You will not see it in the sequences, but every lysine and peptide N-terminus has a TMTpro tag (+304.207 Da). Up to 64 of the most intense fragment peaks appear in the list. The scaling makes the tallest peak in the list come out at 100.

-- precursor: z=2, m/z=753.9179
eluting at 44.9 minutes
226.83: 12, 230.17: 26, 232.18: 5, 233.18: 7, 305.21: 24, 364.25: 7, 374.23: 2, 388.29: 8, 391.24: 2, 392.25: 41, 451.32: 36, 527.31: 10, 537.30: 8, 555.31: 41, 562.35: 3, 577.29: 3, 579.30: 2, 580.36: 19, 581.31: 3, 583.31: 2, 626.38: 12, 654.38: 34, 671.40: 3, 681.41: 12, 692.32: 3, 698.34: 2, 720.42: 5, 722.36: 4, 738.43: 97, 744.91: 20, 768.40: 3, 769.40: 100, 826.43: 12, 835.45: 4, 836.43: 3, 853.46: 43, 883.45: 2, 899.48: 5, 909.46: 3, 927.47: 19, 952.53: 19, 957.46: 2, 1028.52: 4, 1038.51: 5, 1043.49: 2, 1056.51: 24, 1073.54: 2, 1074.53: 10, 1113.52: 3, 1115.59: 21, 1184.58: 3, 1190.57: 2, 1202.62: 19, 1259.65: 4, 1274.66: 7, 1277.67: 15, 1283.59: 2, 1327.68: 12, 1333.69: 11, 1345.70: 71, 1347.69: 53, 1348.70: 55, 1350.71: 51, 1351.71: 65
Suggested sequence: SYVDGTEK
How sure: high
Mods: only the fixed ones
Calculated mass: 1505.8223 Da
Bonds covered: 7 of 7
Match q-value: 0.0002
Source protein: Outer membrane protein beta-barrel domain-containing protein (Bd1946, Q6MLR1)
Location: 229-236
Order taken from the database: none
Labelled peaks:
305.21,intact tag
364.25,a1
392.25,b1
451.32,y1
527.31,a2
537.30,b2-H2O
555.31,b2
562.35,y2-H2O
580.36,y2
626.38,a3
654.38,b3
681.41,y3
720.42,y4-H2O
738.43,y4
744.91,p-H2O^2
769.40,b4
826.43,b5
835.45,y5-H2O
836.43,y5-NH3
853.46,y5
899.48,a6
909.46,b6-H2O
927.47,b6
952.53,y6
1028.52,a7
1038.51,b7-H2O
1056.51,b7
1115.59,y7

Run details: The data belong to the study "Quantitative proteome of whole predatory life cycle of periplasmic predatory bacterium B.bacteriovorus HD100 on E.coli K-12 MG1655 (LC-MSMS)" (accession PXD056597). organism=Bdellovibrio bacteriovorus HD100. Sample conditions: strain: HD100 and K-12 MG1655; material: cell pellet; genotype: wild type; medium: Ca/HEPES buffer. The enzyme used for digestion was trypsin. Data were collected on Orbitrap Fusion Lumos.